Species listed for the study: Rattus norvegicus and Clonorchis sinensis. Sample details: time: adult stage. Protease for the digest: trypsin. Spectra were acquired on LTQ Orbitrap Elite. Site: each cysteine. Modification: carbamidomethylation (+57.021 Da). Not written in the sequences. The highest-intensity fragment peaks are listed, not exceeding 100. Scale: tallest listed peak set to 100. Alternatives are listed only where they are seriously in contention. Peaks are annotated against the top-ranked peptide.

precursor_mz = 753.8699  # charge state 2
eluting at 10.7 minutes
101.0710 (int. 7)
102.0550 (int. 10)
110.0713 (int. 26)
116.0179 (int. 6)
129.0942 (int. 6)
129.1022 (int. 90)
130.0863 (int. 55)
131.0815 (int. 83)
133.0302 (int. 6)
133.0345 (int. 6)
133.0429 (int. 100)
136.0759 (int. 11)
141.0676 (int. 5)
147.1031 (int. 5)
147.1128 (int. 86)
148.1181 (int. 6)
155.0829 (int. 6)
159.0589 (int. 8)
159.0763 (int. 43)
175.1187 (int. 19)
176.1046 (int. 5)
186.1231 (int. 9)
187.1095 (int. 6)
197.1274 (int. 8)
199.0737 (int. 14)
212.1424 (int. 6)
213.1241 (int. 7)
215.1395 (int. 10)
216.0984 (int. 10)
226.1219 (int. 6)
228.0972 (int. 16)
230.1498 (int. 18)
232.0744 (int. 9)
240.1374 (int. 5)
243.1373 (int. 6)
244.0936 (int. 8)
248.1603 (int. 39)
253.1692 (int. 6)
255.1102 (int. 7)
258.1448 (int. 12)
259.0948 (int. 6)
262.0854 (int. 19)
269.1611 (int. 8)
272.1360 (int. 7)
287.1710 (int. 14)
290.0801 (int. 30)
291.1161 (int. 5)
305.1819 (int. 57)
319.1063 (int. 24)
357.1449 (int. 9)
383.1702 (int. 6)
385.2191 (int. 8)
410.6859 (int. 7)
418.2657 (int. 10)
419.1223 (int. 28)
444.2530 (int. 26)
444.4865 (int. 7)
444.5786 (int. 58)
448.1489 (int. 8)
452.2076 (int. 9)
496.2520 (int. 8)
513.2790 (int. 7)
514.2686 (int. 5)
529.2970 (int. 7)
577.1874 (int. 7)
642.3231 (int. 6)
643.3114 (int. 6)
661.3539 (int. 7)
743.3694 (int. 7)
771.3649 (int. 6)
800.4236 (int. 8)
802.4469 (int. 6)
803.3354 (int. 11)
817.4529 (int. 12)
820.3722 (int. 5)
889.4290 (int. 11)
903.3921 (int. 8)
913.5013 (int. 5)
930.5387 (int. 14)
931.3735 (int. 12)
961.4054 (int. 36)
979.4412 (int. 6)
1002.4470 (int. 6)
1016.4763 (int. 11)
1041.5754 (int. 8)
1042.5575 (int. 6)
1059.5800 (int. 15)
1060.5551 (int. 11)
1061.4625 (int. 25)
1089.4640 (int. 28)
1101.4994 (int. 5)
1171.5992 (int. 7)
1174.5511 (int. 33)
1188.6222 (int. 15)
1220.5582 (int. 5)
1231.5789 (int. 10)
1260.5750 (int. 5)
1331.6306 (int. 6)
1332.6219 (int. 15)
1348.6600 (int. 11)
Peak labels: imm(Q) = 101.07, imm(E) = 102.06, y1-H2O = 129.10, y1-NH3 = 130.09, a2 = 131.08, imm(C(cam)) = 133.04, b2-H2O = 141.07, y1 = 147.11, y1 M+1 = 148.12, b2 = 159.08, internal-DQ-CO = 216.10, y2-H2O = 230.15, internal-AC = 232.07, internal-DQ = 244.09, y2 = 248.16, internal-EE = 259.09, internal-CE-CO = 262.09, internal-RD = 272.14, y3-H2O = 287.17, internal-CE = 290.08, y3 = 305.18, b3 = 319.11, internal-IRD = 385.22, y4 = 418.27, internal-CEE = 419.12, b4 = 448.15, internal-IRDQ = 513.28, y5-NH3 = 529.30, b5 = 577.19, y6 = 661.35, y7-NH3 = 800.42, y7 = 817.45, y8 = 930.54, b8 = 961.41, y9-H2O = 1041.58, y9-NH3 = 1042.56, y9 = 1059.58, a9 = 1061.46, b9 = 1089.46, y10-NH3 = 1171.60, y10 = 1188.62, y11-NH3 = 1331.63, y11 = 1348.66
Suggested sequence: SACEEIRDQIGTK (prob. 0.99)
Share of listed intensity explained: 64%
Observed mass: 1505.725 Da
Stretches of unproven order: S1-A2